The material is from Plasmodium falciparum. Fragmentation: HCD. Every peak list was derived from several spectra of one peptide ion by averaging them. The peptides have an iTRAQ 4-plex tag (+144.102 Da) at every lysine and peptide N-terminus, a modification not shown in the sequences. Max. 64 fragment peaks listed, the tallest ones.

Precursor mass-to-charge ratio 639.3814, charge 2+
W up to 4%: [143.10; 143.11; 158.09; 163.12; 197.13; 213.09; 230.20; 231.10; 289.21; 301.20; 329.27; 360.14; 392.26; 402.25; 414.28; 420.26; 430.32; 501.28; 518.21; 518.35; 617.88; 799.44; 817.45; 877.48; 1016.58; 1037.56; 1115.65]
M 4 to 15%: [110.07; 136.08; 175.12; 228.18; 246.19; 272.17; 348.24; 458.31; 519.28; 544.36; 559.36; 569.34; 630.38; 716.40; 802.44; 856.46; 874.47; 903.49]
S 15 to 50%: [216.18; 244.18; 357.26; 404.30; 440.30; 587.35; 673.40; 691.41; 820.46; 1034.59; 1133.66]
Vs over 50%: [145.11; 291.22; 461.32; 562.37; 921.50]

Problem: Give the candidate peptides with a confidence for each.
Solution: VITEETGLK
How sure: 99%

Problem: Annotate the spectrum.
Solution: 145.11 = whole tag, 213.09 = internal TE-H2O, 216.18 = a1, 231.10 = internal TE, 244.18 = b1, 291.22 = y1, 329.27 = a2, 357.26 = b2, 360.14 = internal TEE, 404.30 = y2, 430.32 = a3, 440.30 = b3-H2O, 458.31 = b3, 461.32 = y3, 544.36 = y4-H2O, 559.36 = a4, 562.37 = y4, 569.34 = b4-H2O, 587.35 = b4, 630.38 = prec-H2O++, 673.40 = y5-H2O, 691.41 = y5, 716.40 = b5, 799.44 = b6-H2O, 802.44 = y6-H2O, 817.45 = b6, 820.46 = y6, 856.46 = b7-H2O, 874.47 = b7, 903.49 = y7-H2O, 921.50 = y7, 1016.58 = y8-H2O, 1034.59 = y8

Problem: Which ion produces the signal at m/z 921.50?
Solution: mz=921.50; ion=y7; description=the last 7 residues (TEETGLK), charge 1+

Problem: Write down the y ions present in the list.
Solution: y1, y2, y3, y4, y5, y6, y7 and y8.

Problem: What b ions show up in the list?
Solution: b1, b2, b3, b4, b5, b6 and b7.